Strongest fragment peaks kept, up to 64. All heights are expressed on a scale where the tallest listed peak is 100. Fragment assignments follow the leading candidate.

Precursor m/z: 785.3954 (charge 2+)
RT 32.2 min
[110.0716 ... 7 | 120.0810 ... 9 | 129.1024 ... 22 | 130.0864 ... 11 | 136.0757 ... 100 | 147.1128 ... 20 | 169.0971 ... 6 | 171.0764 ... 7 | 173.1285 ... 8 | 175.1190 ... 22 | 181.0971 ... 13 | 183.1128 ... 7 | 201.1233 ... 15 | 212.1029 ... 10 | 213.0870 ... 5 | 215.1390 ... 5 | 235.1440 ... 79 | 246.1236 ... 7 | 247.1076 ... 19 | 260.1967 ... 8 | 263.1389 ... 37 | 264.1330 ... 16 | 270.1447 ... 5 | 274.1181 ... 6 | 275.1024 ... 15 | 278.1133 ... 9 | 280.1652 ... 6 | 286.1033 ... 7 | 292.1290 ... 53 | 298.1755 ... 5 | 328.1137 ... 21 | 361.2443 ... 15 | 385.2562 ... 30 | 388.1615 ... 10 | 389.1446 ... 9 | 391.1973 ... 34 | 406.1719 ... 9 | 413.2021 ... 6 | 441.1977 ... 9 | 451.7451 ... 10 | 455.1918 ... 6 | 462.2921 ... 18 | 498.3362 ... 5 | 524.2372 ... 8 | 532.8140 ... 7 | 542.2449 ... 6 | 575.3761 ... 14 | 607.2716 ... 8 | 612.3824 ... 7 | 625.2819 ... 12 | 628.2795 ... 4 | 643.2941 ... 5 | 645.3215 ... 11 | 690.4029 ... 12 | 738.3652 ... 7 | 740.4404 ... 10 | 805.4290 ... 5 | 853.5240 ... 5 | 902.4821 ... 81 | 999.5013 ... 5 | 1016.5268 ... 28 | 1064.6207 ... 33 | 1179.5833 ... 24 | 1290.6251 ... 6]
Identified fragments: y1 +K (147.1128), y2 +I (260.1967), y3 +T (361.2443), y4 +T (462.2921), y5 +L (575.3761), y6 +D (690.4029), y7 +D (805.4290), y8 +P (902.4821), y8^2 (451.7451), y9 +N (1016.5268), y10 +Y (1179.5833), b2 +VY (263.1389), b3 +Q (391.1973), y1-H2O (129.1024), y1-NH3 (130.0864), y9-NH3 (999.5013), y11-NH3 (1290.6251), y11-H2O^2 (645.3215), a2 (235.1440), internal NP (212.1029), internal PD (213.0870), internal LT (215.1390), internal YQ-CO (264.1330), internal YN (278.1133), internal YQ (292.1290), internal PDD (328.1137), internal QYN (406.1719), internal PDDL (441.1977), internal YQY (455.1918), internal PDDLT (542.2449), internal PDDLTT (643.2941), immonium Y (136.0757)
Best hit: VYQYNPDDLTTIK
Assignment confidence: very high, 99%
Elemental formula: C71H108N16O24 | Calculated monoisotopic mass: 1568.7722 Da | Precursor error: +2.6 ppm | Intensity explained: 68% | Backbone bonds with an ion: 11 of 12 | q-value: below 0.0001 | Taxon: Aliivibrio salmonicida

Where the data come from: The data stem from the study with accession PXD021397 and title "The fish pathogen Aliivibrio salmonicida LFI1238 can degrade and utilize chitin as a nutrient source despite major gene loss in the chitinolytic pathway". The specimen is from Aliivibrio salmonicida LFI1238. The study tests whether the fish pathogen Aliivibrio salmonicida LFI1238 can degrade and use chitin despite gene decay in its chitinolytic pathway. Proteomics was done on cultures grown on beta-chitin as the sole carbon source, split into supernatant, cell pellet and substrate-bound fractions, to detect the chitinase and lytic polysaccharide monooxygenases. The sample: strain: LFI1238; medium: minimal medium with 1% beta-chitin as sole carbon source; time: mid-exponential phase. Digestion enzyme: trypsin. Precursors were fragmented using HCD; instrument: Q Exactive.